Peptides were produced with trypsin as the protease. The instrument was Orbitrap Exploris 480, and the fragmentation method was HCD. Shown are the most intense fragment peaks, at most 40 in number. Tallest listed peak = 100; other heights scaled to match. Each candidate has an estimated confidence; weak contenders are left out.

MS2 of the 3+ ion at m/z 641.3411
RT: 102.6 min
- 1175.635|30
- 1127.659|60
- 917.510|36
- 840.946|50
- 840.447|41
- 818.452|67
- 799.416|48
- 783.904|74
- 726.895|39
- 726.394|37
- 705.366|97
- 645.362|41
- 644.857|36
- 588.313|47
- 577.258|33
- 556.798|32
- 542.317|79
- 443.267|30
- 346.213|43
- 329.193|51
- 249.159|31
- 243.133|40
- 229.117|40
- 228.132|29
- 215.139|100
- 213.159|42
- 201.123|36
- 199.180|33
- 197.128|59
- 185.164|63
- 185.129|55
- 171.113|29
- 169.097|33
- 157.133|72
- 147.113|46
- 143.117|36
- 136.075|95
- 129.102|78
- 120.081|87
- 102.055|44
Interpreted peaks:
y1 +K: 147.113
y10: 1175.635
y10++: 588.313
y11++ +I: 644.857
y12++ +Y: 726.394
y13++ +D: 783.904
y14++ +L: 840.447
b2 +EL: 243.133
y1-H2O: 129.102
a1: 102.055
a2: 215.139
Y immonium: 136.075
y11++ iso1: 645.362
y12++ iso1: 726.895
y14++ iso1: 840.946
ID: ELLDYIESINKELNTK
Confidence in the match: highly likely, 90%
Alternatives: n/a
Backbone bonds with an ion: 6 of 15; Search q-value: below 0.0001; From protein: Probable GTP-binding protein EngB (engB, A0A139LGN4); Residues: 186-201; Protein's organism: Bacteroides intestinalis; Residues whose order the peaks leave open: E1-L2, E7-T15